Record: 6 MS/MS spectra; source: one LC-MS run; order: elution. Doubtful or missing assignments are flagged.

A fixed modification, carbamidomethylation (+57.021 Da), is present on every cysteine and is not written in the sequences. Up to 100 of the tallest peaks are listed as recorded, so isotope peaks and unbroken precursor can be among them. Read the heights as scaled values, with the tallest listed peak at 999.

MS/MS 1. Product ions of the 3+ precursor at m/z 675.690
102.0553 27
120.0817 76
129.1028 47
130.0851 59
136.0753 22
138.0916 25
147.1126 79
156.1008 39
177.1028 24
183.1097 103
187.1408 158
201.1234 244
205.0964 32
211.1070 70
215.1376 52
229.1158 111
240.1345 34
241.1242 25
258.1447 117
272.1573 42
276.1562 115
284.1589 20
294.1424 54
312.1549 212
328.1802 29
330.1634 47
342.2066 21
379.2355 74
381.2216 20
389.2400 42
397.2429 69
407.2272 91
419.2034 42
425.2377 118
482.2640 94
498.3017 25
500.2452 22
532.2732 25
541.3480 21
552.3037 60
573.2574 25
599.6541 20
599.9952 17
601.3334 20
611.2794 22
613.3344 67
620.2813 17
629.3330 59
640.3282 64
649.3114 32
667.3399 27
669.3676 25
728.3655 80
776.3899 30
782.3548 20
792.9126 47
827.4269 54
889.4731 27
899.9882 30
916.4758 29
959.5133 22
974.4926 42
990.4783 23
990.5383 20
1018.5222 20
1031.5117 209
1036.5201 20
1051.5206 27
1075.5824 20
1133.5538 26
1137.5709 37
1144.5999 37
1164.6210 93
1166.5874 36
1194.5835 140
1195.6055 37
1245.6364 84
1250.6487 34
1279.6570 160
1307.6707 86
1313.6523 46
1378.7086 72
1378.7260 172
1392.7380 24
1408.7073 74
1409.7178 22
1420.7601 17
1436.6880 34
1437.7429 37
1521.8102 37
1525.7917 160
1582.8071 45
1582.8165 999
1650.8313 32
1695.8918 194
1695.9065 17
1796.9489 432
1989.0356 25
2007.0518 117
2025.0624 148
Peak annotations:
- imm(E), 102.0553
- imm(F), 120.0817
- y1-18, 129.1028
- y1-17, 130.0851
- imm(Y), 136.0753
- y1, 147.1126
- b2-17, 211.1070
- y2-18, 258.1447
- y2, 276.1562
- b3-17, 312.1549
- y3, 389.2400
- b4-17, 425.2377
- b5-17, 482.2640
- int. DLLR, 498.3017
- int. LRDD, 500.2452
- y4, 552.3037
- y15^3+, 599.6541
- b6-17, 629.3330
- y10^2+, 640.3282
- y5-18, 649.3114
- y5, 667.3399
- parent-18^3+, 669.3676
- y6, 782.3548
- y9, 1164.6210
- y10, 1279.6570
- y11, 1378.7260
- y12, 1525.7917
- y13, 1582.8071
- y14, 1695.8918
- y15, 1796.9489
First choice: QVTLGFVDLLRDDYIEK isolated at M+1 - probable, 90%

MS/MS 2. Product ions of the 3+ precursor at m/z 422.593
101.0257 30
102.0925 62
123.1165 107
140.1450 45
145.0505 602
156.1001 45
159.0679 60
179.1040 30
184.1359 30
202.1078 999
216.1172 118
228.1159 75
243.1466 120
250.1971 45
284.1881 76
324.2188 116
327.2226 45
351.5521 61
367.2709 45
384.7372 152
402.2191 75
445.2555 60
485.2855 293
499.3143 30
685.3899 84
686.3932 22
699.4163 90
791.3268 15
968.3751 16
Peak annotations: none
First choice: none found

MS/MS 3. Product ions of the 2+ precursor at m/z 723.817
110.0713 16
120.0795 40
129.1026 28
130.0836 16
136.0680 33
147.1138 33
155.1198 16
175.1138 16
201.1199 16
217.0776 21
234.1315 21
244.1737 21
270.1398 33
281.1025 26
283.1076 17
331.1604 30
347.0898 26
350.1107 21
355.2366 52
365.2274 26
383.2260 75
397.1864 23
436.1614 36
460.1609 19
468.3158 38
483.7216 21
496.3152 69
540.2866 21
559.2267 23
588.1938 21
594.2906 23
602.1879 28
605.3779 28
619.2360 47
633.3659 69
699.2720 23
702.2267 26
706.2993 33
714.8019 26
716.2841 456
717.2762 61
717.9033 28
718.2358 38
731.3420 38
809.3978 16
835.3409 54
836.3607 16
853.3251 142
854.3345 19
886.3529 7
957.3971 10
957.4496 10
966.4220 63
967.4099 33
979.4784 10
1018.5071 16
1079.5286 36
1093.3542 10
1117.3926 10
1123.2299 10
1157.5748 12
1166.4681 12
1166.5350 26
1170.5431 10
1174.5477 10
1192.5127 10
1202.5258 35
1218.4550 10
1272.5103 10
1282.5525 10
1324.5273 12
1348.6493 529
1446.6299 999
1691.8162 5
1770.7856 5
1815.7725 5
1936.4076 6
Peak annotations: none
First choice: not identified

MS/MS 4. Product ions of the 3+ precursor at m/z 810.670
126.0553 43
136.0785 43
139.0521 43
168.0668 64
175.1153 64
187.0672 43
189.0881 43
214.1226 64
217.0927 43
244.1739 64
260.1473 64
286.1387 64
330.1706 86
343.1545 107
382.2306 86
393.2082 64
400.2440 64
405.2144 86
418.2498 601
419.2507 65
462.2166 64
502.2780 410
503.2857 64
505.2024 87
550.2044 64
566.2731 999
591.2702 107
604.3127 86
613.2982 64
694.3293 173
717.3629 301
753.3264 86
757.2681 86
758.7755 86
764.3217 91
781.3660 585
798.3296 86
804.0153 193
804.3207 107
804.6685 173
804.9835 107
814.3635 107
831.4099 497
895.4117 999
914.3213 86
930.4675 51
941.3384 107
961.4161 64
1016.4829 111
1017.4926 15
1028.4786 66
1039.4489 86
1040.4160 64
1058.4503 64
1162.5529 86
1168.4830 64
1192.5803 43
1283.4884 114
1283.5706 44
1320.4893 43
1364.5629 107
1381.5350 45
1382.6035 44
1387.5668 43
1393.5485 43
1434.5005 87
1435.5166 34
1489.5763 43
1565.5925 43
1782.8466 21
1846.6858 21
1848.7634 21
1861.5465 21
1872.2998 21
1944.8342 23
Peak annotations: none
First choice: unidentified

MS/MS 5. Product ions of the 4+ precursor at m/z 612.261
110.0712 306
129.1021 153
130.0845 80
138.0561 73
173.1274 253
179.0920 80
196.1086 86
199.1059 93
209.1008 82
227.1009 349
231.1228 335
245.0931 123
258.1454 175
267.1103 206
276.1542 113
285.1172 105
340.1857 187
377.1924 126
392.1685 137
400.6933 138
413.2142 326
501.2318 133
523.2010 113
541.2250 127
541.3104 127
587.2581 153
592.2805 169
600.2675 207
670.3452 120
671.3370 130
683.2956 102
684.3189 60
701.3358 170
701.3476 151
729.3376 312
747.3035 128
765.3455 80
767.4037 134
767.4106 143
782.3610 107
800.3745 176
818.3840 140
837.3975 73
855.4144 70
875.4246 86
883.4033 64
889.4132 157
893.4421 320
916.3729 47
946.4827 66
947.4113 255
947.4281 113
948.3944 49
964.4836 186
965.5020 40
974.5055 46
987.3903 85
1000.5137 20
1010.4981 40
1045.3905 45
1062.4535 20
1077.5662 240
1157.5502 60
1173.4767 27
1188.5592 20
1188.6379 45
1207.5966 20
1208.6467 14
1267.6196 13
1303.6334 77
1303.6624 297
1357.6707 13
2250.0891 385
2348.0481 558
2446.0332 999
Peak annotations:
- imm(H), 110.0712
- y1-18, 129.1021
- y1-17, 130.0845
- a2, 173.1274
- y2-18, 258.1454
- y2, 276.1542
- int. PEL, 340.1857
- b8-98^2+, 400.6933
- y3, 413.2142
- b9^2+, 523.2010
- y4, 541.3104
- b11-98^2+, 587.2581
- b6-98, 592.2805
- y5, 670.3452
- y12^2+, 701.3358
- b7-98, 729.3376
- y6, 767.4037
- b8-98, 800.3745
- y8-98, 893.4421
- b9-98, 947.4113
- y9-98, 964.4836
- b9, 1045.3905
- y9, 1062.4535
- y10-98, 1077.5662
- y10-18, 1157.5502
- y12-98, 1303.6624
- parent, 2446.0332
First choice: TVS(ph)HGQHAM(ox)PELAGS(ph)PEKHEK - favoured, 75%; T(ph)VSHGQHAM(ox)PELAGS(ph)PEKHEK - outside chance, 20%
The site of the modification is ambiguous.

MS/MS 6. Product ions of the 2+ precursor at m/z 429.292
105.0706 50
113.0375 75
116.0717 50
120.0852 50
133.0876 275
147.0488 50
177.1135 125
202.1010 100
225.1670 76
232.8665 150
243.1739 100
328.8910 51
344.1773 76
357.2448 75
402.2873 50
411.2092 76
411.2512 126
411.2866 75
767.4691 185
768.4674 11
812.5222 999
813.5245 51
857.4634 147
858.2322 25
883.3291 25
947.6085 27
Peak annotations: none
First choice: no peptide assigned

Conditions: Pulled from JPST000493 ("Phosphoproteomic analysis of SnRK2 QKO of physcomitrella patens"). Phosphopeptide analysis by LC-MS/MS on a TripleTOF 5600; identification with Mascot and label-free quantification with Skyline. Sample conditions: organism: Physcomitrella patens. Enzymatic digestion was performed using trypsin. Spectra were acquired on TripleTOF 5600.